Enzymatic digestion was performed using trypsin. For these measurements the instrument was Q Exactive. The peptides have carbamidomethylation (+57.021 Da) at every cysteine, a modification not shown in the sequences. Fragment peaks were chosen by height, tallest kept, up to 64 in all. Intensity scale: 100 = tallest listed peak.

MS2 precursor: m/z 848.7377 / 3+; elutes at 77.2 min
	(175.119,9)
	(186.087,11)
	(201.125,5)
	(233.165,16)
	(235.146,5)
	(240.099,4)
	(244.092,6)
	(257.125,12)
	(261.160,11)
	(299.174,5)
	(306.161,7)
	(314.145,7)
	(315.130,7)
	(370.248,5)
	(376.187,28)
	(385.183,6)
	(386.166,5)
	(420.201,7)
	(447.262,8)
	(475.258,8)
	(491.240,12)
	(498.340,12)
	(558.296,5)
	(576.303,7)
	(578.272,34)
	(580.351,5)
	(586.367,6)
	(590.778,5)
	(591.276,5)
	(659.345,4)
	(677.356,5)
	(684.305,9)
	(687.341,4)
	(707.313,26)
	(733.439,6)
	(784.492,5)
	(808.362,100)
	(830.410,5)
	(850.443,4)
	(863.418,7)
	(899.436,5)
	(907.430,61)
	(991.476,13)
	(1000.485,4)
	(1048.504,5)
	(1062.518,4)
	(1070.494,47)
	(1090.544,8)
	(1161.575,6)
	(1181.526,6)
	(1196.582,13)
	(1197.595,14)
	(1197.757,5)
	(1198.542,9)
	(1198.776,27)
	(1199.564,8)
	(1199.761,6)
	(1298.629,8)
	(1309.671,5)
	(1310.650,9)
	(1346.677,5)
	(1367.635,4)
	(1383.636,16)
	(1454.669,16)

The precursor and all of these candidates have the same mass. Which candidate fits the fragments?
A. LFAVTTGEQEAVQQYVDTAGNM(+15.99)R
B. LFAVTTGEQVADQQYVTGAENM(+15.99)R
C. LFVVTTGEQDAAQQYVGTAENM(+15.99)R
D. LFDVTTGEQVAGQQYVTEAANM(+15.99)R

D

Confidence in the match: high
Peak identities:
ion	m/z
y1	175.119
y5	578.272
y6	707.313
y7	808.362
y8	907.430
y9	1070.494
y10	1198.542
y12	1383.636
y13	1454.669
b2	261.160
b3	376.187
b4	475.258
b5	576.303
b6	677.356
b8	863.418
b9	991.476
b10	1090.544
b11	1161.575
b13	1346.677
y10-NH3	1181.526
y10-H2O²⁺	590.778
b5-H2O	558.296
b6-H2O	659.345
a2	233.165
a4	447.262
internal GQ	186.087
internal VT	201.125
internal QQ	257.125
internal QVA	299.174
internal GQQ	314.145
internal GEQ	315.130
internal AGQQ	385.183
internal EAAN	386.166
y10-H2O²⁺ isotope	591.276